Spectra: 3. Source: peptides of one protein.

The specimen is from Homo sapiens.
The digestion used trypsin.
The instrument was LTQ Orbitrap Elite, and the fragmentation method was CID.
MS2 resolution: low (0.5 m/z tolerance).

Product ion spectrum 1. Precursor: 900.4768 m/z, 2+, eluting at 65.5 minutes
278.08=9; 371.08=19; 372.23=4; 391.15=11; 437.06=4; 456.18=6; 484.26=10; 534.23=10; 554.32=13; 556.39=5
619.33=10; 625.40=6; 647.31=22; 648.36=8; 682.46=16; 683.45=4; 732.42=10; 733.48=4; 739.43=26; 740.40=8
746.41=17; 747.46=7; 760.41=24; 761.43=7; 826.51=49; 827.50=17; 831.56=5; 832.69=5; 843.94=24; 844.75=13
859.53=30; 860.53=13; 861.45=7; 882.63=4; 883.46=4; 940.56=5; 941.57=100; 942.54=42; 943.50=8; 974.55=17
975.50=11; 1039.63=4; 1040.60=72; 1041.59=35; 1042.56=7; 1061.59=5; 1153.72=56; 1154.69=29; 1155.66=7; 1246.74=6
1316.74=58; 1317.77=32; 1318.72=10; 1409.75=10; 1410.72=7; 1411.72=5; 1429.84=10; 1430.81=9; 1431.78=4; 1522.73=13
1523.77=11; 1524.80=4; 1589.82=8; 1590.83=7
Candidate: LPC[+57.0215]IYLVDSGGAYLPR[+6.0201]
Estimated confidence: near certain, 99%
Matched peaks:
278.08=9 ?; 371.08=19 b3; 372.23=4 b3 isotope; 391.15=11 y3; 437.06=4 ?; 456.18=6 a4; 484.26=10 b4; 534.23=10 ?; 554.32=13 y4; 556.39=5 ?
619.33=10 a5; 625.40=6 y5; 647.31=22 b5; 648.36=8 b5 isotope; 682.46=16 y6; 683.45=4 y6 isotope; 732.42=10 a6; 733.48=4 ?; 739.43=26 y7; 740.40=8 y7 isotope
746.41=17 ?; 747.46=7 ?; 760.41=24 b6; 761.43=7 b6 isotope; 826.51=49 y8; 827.50=17 y8 isotope; 831.56=5 a7; 832.69=5 ?; 843.94=24 y15 2+; 844.75=13 ?
859.53=30 b7; 860.53=13 b7 isotope; 861.45=7 ?; 882.63=4 ?; 883.46=4 ?; 940.56=5 ?; 941.57=100 y9; 942.54=42 y9 isotope; 943.50=8 ?; 974.55=17 b8
975.50=11 b8 isotope; 1039.63=4 ?; 1040.60=72 y10; 1041.59=35 y10 isotope; 1042.56=7 ?; 1061.59=5 b9; 1153.72=56 y11; 1154.69=29 y11 isotope; 1155.66=7 ?; 1246.74=6 b12
1316.74=58 y12; 1317.77=32 y12 isotope; 1318.72=10 ?; 1409.75=10 b13; 1410.72=7 b13 isotope; 1411.72=5 ?; 1429.84=10 y13; 1430.81=9 y13 isotope; 1431.78=4 ?; 1522.73=13 b14
1523.77=11 b14 isotope; 1524.80=4 ?; 1589.82=8 y14; 1590.83=7 y14 isotope

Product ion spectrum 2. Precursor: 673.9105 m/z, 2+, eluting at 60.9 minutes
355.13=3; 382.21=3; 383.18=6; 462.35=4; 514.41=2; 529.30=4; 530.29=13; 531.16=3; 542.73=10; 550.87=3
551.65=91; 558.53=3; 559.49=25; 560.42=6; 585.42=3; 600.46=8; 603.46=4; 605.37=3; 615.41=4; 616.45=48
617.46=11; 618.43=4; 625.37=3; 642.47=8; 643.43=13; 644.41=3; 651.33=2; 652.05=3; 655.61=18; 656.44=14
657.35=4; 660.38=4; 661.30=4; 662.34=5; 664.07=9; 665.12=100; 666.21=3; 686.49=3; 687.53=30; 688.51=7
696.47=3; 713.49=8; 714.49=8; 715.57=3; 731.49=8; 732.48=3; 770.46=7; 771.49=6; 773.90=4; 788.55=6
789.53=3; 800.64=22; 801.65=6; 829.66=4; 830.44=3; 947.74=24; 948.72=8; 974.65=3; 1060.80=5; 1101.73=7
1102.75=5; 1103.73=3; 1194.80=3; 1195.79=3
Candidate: QGTIFLAGPPLVK[+6.0201]
Estimated confidence: near certain, 99%
Matched peaks:
355.13=3 ?; 382.21=3 b4-H2O; 383.18=6 ?; 462.35=4 y4; 514.41=2 ?; 529.30=4 b5-H2O; 530.29=13 b5-NH3; 531.16=3 b5-NH3 isotope; 542.73=10 ?; 550.87=3 ?
551.65=91 ?; 558.53=3 ?; 559.49=25 y5; 560.42=6 y5 isotope; 585.42=3 ?; 600.46=8 ?; 603.46=4 ?; 605.37=3 ?; 615.41=4 ?; 616.45=48 y6
617.46=11 y6 isotope; 618.43=4 ?; 625.37=3 ?; 642.47=8 b6-H2O; 643.43=13 b6-NH3; 644.41=3 b6-NH3 isotope; 651.33=2 ?; 652.05=3 ?; 655.61=18 ?; 656.44=14 ?
657.35=4 ?; 660.38=4 b6; 661.30=4 ?; 662.34=5 ?; 664.07=9 ?; 665.12=100 precursor-H2O 2+; 666.21=3 ?; 686.49=3 ?; 687.53=30 y7; 688.51=7 y7 isotope
696.47=3 ?; 713.49=8 b7-H2O; 714.49=8 ?; 715.57=3 ?; 731.49=8 b7; 732.48=3 b7 isotope; 770.46=7 b8-H2O; 771.49=6 ?; 773.90=4 ?; 788.55=6 b8
789.53=3 b8 isotope; 800.64=22 y8; 801.65=6 y8 isotope; 829.66=4 ?; 830.44=3 ?; 947.74=24 y9; 948.72=8 y9 isotope; 974.65=3 ?; 1060.80=5 y10; 1101.73=7 ?
1102.75=5 ?; 1103.73=3 ?; 1194.80=3 b12; 1195.79=3 b12 isotope

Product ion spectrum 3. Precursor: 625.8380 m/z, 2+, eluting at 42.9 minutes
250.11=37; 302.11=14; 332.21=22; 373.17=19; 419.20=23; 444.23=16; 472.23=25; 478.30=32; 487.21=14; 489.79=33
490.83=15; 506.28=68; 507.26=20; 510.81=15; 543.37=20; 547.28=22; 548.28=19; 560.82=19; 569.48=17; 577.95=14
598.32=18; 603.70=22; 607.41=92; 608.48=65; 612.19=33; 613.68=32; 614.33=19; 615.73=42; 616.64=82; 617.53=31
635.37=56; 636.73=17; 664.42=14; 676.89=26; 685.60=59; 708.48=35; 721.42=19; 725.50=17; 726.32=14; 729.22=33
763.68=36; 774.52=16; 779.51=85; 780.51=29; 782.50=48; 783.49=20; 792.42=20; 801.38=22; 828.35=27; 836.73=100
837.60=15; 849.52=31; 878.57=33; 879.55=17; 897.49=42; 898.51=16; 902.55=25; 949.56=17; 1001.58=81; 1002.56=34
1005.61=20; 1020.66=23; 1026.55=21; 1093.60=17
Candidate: MVAAVAC[+57.0215]AQVPK[+6.0201]
Estimated confidence: near certain, 99%
Matched peaks:
250.11=37 ?; 302.11=14 b3; 332.21=22 ?; 373.17=19 b4; 419.20=23 ?; 444.23=16 ?; 472.23=25 b5; 478.30=32 ?; 487.21=14 ?; 489.79=33 ?
490.83=15 ?; 506.28=68 ?; 507.26=20 ?; 510.81=15 ?; 543.37=20 b6; 547.28=22 ?; 548.28=19 ?; 560.82=19 ?; 569.48=17 ?; 577.95=14 ?
598.32=18 ?; 603.70=22 ?; 607.41=92 ?; 608.48=65 ?; 612.19=33 ?; 613.68=32 ?; 614.33=19 ?; 615.73=42 ?; 616.64=82 precursor-H2O 2+; 617.53=31 ?
635.37=56 ?; 636.73=17 ?; 664.42=14 ?; 676.89=26 ?; 685.60=59 ?; 708.48=35 y6; 721.42=19 ?; 725.50=17 ?; 726.32=14 ?; 729.22=33 ?
763.68=36 ?; 774.52=16 b8; 779.51=85 y7; 780.51=29 y7 isotope; 782.50=48 ?; 783.49=20 ?; 792.42=20 ?; 801.38=22 ?; 828.35=27 ?; 836.73=100 ?
837.60=15 ?; 849.52=31 ?; 878.57=33 y8; 879.55=17 y8 isotope; 897.49=42 ?; 898.51=16 ?; 902.55=25 b9; 949.56=17 y9; 1001.58=81 b10; 1002.56=34 b10 isotope
1005.61=20 ?; 1020.66=23 y10; 1026.55=21 ?; 1093.60=17 ?

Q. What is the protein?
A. Methylcrotonoyl-CoA carboxylase beta chain, mitochondrial (MCCC2, Q9HCC0).

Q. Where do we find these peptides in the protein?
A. LPCIYLVDSGGAYLPR (165-180), QGTIFLAGPPLVK (236-248), MVAAVACAQVPK (425-436).

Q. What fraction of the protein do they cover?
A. That is 41 of 563 residues, so 7%.